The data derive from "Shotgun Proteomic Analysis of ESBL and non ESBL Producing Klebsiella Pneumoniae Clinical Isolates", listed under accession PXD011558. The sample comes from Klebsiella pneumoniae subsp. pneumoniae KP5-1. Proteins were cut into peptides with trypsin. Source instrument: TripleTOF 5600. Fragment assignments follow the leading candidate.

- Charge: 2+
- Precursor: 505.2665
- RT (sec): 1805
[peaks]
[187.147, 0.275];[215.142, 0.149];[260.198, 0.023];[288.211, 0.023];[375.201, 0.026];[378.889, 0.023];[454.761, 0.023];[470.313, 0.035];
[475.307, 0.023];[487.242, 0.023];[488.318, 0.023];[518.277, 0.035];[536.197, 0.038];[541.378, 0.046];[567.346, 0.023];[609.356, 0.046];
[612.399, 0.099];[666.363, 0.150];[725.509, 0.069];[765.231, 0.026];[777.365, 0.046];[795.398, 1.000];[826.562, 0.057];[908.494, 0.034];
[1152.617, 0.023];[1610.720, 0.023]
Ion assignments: y2 +LK at 260.198, y4 +WY at 609.356, y5 +G at 666.363, y6 +E at 795.398, y7 +I at 908.494, y7^2 at 454.761, b2 +TI at 215.142, y6-H2O at 777.365, a2 at 187.147
Shortlist:
  TIEGWYLK	0.99
Formula: C49H72N10O13
Calculated monoisotopic mass: 1008.5280 Da
Precursor error: -9.5 ppm
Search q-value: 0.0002
Neutral mass: 1008.518 Da